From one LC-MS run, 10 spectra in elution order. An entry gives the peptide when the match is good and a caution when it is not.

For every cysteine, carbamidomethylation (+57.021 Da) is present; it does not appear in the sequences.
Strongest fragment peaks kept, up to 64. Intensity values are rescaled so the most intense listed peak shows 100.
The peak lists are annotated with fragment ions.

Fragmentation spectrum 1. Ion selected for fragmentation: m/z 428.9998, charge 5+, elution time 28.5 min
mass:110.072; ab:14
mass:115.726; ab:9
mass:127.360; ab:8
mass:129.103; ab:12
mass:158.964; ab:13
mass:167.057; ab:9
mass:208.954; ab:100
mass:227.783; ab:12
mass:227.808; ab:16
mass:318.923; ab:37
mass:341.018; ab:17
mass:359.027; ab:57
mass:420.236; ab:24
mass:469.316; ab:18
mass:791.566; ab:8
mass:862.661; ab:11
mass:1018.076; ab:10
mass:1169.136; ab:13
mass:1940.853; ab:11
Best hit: unidentified

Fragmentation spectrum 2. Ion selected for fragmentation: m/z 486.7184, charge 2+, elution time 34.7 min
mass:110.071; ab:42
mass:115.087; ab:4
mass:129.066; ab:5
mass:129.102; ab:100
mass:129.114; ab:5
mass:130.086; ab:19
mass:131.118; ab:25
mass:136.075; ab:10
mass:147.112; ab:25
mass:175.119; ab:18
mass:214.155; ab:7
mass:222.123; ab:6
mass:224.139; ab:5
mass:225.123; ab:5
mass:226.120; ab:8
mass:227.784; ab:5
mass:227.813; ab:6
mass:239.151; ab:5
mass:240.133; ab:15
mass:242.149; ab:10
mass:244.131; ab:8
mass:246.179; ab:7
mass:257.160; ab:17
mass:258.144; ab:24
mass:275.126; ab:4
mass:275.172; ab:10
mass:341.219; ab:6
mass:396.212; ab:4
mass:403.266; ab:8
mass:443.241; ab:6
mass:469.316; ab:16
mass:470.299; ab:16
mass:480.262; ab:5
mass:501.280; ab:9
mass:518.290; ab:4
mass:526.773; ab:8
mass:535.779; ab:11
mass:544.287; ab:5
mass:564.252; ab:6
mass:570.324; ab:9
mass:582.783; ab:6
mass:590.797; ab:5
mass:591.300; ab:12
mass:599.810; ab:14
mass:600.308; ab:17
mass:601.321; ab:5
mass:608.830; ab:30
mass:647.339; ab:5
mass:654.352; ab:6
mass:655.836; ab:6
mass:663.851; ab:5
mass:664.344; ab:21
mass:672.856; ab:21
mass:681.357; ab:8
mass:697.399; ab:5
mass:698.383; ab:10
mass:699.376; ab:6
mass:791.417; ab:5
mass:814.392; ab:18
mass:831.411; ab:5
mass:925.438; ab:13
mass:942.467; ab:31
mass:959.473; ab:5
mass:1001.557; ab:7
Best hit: no confident match

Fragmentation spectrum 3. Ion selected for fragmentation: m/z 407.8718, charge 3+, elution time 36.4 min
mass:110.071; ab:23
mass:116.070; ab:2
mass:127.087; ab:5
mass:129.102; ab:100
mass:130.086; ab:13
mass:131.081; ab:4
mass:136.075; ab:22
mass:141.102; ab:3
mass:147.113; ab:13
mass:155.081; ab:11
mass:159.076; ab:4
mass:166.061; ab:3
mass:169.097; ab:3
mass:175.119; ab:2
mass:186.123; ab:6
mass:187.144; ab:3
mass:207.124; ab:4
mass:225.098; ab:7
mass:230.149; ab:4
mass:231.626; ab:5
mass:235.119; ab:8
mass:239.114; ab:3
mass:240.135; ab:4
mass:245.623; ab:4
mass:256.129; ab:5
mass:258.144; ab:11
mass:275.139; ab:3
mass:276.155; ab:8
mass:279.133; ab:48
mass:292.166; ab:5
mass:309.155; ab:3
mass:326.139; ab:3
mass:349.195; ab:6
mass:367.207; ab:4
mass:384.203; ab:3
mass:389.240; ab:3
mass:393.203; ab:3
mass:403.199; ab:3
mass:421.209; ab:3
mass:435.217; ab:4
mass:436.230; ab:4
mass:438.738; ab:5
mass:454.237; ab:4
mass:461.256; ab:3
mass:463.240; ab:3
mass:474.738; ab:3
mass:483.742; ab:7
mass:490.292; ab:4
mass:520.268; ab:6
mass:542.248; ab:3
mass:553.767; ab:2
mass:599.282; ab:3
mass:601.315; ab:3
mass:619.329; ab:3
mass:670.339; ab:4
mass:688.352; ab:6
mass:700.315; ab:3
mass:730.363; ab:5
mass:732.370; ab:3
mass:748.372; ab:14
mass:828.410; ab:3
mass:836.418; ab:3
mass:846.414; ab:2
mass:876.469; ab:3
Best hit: no confident match

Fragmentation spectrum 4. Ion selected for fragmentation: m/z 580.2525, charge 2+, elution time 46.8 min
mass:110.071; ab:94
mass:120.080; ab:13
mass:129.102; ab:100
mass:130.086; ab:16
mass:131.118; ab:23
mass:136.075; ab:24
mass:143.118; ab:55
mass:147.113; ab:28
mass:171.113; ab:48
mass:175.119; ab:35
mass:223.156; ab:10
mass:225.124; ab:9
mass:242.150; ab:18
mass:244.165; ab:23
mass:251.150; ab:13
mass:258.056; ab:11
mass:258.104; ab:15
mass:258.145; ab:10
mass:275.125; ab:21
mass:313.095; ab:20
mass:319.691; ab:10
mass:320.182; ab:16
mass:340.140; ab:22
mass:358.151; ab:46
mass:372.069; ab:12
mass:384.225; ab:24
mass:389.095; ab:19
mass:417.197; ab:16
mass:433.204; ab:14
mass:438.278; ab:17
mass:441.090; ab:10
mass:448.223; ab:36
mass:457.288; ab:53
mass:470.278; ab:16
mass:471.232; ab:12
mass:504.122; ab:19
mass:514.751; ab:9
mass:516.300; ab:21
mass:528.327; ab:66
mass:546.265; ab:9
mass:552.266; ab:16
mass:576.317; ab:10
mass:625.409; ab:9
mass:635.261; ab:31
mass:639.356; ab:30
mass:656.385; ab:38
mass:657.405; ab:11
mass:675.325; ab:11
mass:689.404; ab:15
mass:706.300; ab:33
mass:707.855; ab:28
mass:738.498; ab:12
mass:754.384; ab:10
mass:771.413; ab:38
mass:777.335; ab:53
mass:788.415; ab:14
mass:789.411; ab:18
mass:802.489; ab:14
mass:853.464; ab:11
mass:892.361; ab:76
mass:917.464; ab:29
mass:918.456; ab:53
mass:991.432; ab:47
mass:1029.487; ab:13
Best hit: no confident match

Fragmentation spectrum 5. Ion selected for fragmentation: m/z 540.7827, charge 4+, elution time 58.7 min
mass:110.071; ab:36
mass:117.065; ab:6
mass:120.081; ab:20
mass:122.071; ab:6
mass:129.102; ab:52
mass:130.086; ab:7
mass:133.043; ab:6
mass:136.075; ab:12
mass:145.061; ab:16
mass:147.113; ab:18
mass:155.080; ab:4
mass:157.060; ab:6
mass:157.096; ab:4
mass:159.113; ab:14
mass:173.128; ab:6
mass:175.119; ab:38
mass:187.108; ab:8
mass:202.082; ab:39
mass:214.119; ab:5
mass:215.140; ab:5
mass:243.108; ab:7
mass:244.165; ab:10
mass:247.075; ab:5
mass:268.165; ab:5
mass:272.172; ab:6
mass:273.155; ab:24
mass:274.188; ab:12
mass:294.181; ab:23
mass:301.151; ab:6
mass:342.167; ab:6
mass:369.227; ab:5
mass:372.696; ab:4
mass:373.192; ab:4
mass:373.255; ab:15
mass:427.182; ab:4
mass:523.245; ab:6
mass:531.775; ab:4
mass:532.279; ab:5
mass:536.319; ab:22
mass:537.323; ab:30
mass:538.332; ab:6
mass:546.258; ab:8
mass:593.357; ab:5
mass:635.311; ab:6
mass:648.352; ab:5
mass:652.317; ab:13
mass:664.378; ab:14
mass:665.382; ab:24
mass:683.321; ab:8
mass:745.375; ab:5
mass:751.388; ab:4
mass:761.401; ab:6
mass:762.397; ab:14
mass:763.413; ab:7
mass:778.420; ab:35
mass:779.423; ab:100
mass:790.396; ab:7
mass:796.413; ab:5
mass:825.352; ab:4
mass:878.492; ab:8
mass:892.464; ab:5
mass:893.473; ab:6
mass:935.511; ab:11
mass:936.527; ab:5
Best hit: no reliable match

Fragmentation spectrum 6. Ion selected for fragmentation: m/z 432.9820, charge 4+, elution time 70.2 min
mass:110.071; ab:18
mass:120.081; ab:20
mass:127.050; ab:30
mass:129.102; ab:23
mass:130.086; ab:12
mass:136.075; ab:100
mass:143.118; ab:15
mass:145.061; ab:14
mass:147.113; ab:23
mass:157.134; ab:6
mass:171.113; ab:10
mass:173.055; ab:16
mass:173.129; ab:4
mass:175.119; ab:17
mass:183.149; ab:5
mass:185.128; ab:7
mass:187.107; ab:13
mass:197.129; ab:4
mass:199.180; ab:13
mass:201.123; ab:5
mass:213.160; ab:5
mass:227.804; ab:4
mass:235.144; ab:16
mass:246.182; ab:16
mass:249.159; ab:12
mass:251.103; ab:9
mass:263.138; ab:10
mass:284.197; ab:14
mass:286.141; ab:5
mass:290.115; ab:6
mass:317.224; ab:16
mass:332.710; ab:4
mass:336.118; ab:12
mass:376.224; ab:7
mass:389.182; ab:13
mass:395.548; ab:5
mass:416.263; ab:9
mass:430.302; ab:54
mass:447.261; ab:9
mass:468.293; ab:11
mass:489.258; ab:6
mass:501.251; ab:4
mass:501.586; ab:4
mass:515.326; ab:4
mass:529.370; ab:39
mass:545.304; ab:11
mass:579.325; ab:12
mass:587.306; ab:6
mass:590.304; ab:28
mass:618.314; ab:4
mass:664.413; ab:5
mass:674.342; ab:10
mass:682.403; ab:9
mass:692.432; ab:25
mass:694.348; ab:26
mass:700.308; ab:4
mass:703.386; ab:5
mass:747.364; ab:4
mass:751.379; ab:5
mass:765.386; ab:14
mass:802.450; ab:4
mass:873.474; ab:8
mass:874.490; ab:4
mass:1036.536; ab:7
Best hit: no reliable match

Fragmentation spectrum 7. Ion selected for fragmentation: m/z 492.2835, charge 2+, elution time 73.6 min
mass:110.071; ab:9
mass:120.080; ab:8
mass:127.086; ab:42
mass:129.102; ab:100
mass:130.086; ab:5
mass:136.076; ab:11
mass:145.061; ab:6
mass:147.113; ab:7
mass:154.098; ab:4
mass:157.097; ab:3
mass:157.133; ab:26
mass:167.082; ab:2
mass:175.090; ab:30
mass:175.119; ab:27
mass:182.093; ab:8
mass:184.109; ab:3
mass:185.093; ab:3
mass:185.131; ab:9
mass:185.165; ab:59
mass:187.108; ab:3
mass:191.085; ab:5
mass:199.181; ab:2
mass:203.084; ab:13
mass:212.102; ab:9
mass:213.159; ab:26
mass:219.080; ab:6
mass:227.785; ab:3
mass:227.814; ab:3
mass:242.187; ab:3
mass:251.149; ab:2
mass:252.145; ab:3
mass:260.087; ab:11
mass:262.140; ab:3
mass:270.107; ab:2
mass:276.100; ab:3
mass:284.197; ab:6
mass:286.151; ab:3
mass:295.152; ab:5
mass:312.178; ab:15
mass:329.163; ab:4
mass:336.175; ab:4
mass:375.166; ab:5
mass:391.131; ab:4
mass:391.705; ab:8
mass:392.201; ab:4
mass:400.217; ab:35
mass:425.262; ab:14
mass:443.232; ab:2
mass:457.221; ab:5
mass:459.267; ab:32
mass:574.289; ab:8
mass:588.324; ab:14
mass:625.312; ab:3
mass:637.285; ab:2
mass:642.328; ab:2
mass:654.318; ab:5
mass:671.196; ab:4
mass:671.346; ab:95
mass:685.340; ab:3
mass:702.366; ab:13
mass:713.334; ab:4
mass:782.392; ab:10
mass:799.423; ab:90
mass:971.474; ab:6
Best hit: unidentified
Several fragments fit a peptide of similar m/z: VLAMSGDPNYLHR, charge 3, m/z 491.58; its peaks: y(1) 175.119, b(2) 213.159, b(3) 284.197, y(2) 312.178, y(3) 425.262, y(4) 588.324, y(5) 702.366, y(6) 799.423, y(8) 971.474

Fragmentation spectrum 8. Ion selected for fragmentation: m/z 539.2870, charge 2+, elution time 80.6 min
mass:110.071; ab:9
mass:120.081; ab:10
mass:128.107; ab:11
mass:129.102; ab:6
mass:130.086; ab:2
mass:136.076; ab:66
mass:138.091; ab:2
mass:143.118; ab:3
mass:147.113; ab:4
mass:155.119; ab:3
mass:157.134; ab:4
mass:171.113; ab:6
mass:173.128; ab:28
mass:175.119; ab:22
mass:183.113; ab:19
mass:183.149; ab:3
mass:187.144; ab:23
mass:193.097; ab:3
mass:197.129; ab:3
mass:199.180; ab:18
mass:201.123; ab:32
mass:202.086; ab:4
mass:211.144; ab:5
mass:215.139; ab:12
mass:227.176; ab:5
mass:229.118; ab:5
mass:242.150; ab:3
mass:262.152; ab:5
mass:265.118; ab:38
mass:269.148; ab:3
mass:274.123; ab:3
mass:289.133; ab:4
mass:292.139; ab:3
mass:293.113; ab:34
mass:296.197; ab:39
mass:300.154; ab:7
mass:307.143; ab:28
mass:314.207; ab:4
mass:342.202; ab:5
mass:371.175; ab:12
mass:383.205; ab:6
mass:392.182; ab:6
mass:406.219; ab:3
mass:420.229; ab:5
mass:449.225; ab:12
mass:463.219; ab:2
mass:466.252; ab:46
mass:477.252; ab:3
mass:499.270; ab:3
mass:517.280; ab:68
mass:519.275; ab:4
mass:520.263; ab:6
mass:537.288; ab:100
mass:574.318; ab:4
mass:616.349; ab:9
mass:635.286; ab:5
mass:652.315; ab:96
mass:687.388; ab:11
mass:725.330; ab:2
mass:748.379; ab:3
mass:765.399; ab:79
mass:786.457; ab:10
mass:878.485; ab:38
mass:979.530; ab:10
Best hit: unassigned
Several fragments fit a peptide of similar m/z: YEVAVPLCK, charge 2, m/z 539.78; its peaks: y(1) 147.113, b(2) 293.113, y(2) 307.143, b(3) 392.182, y(3) 420.229, b(4) 463.219, y(4) 517.280, y(5) 616.349, y(6) 687.388, y(7) 786.457

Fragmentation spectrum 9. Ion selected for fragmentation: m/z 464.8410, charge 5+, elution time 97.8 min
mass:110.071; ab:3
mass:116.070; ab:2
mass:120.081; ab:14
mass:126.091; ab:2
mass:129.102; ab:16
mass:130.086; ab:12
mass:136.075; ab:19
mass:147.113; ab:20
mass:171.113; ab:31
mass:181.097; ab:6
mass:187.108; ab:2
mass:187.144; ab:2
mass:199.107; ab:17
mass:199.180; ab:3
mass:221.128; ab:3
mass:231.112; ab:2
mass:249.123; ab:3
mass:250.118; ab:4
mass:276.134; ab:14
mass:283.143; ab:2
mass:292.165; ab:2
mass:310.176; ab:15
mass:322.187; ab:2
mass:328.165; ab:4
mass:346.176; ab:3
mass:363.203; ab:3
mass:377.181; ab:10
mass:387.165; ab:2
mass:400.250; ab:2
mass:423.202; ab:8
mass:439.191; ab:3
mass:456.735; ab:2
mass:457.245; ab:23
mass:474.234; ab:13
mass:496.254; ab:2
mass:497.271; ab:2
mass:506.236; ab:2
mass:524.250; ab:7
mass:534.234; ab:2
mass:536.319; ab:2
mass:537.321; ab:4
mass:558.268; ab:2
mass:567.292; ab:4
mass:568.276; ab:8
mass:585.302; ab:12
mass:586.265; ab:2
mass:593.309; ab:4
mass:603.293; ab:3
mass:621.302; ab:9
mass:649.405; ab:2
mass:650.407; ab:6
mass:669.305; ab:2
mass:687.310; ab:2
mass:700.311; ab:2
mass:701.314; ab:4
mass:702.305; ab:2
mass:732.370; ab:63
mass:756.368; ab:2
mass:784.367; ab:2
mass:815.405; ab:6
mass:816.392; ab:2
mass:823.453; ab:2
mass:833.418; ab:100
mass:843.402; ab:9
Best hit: no confident match

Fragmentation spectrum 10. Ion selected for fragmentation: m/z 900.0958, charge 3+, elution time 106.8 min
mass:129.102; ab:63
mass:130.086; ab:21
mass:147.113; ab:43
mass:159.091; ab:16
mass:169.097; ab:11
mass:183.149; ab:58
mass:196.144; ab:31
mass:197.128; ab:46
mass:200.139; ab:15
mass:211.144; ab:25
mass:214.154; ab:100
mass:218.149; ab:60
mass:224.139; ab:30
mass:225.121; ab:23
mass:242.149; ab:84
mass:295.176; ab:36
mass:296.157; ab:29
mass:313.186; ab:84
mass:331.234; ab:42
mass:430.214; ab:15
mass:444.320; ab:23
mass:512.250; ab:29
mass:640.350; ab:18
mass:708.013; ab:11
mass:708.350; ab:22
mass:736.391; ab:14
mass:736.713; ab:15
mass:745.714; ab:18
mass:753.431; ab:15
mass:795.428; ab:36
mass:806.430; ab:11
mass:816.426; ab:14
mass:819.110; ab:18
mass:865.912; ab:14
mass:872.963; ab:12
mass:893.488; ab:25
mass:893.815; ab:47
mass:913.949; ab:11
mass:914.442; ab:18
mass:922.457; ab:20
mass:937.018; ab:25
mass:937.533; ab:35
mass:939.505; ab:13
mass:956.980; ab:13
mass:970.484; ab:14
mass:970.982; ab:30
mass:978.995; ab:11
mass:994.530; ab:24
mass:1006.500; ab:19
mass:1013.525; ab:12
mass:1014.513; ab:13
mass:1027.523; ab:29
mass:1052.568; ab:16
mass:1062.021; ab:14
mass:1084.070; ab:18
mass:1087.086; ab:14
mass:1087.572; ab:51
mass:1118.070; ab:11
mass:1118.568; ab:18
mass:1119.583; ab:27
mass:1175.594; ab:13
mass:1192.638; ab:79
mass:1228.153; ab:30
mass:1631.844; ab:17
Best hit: unassigned

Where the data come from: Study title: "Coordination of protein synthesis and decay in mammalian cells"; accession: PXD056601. Organism of origin: Mus musculus. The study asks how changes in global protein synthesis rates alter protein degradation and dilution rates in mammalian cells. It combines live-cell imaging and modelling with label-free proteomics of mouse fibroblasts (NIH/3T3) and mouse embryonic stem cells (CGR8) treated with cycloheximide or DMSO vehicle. The proteins underwent trypsin digestion. Instrument: Orbitrap Exploris 480, HCD.